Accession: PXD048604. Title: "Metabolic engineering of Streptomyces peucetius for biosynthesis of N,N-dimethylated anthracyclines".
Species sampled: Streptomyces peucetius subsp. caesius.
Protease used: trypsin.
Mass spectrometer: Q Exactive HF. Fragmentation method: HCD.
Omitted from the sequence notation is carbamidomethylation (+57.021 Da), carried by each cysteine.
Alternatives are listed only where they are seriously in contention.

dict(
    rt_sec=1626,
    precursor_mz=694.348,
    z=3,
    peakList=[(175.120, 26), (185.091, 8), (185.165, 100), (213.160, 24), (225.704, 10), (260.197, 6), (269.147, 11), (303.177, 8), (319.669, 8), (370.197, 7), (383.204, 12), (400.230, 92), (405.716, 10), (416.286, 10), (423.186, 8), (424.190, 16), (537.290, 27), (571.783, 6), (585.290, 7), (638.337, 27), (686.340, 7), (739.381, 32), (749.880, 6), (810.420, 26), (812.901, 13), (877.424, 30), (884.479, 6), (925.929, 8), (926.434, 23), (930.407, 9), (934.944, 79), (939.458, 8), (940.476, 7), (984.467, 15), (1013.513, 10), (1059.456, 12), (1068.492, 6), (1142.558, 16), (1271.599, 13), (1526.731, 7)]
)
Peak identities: 175.120 -> y1; 303.177 -> y2; 400.230 -> y3; 537.290 -> y4; 269.147 -> y4++; 638.337 -> y5; 319.669 -> y5++; 739.381 -> y6; 370.197 -> y6++; 810.420 -> y7; 405.716 -> y7++; 939.458 -> y8; 1068.492 -> y9; 812.901 -> y14++; 877.424 -> y15++; 934.944 -> y16++; 984.467 -> y17++; 213.160 -> b2; 884.479 -> b8; 1013.513 -> b9; 1142.558 -> b10; 571.783 -> b10++; 1271.599 -> b11; 383.204 -> y3-NH3; 925.929 -> y16-H2O++; 926.434 -> y16-NH3++; 1526.731 -> b14-H2O; 185.165 -> a2
Match: LVDEGRITEEEATTHPQR
Match confidence: very high, 99%
Competing matches: none in contention
Modifications: none
Calculated mass: 2080.0185 Da
Share of listed intensity explained: 86%
Source protein: Stp1/IreP family PP2C-type Ser/Thr phosphatase (OGH68_18780, A0ABY6I8K0)
Location: 139-156
Residues whose order the peaks leave open: G5-T8